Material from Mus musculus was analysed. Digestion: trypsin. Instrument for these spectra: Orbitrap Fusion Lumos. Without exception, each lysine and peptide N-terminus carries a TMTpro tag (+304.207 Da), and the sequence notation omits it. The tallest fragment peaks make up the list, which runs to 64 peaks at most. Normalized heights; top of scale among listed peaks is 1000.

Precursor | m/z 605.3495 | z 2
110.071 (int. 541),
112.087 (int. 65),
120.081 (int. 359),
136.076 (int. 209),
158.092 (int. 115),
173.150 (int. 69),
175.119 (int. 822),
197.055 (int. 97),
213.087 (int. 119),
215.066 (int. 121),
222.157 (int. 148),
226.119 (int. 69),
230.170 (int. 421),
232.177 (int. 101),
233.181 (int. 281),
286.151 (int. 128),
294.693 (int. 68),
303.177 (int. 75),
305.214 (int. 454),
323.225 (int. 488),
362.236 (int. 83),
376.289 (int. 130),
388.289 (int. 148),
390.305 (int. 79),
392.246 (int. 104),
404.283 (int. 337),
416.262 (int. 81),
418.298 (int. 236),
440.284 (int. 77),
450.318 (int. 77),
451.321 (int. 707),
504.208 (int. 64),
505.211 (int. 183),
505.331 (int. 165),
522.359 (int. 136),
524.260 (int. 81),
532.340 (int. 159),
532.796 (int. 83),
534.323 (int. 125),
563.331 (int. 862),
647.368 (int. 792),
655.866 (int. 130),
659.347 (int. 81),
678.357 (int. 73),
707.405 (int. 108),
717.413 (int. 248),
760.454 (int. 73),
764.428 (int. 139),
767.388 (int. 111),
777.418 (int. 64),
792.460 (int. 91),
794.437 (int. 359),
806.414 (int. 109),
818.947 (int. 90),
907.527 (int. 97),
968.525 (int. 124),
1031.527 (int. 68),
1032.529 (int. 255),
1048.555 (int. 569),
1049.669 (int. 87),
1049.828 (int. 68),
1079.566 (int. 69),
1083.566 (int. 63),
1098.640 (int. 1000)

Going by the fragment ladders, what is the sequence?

The precursor ion at m/z 605.3495 carries charge 2+, so its neutral mass is 1208.684 Da.

y ions in order from the C-terminus, measured from water plus a proton (19.018):
y1 175.119: +156.101 = R
y2 303.177: +128.058 = Q
y3 416.262: +113.085 = L/I
y4 563.331: +147.069 = F
y5 678.357: +115.026 = D
y6 806.414: +128.057 = Q
From the last y ion to the whole peptide (MH+): 403.28 = V with the terminal +304.21

We read the b series from the N-terminus, starting from a proton (1.007):
b1 404.283: +403.276 = V with the terminal +304.21
b2 532.340: +128.057 = Q
b3 647.368: +115.028 = D
b4 794.437: +147.069 = F
b5 907.527: +113.090 = L/I
Whole peptide (MH+, less water) minus the last b ion: 284.15 = a gap that fits Q + R (order open)

Match: VQDFLQR, calculated mass 1208.684 Da. The masses do not tell L from I, so that choice is not read from the ladders.

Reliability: very strong
Annotated peaks: immonium R-NH3 at 112.087, immonium F at 120.081, y1-NH3 at 158.092, y1 at 175.119, y2-NH3 at 286.151, y2 at 303.177, cleaved tag at 305.214, a1 at 376.289, b1 at 404.283, y3 at 416.262, b2 at 532.340, y4 at 563.331, b3 at 647.368, y5 at 678.357, b4 at 794.437, y6 at 806.414, b5 at 907.527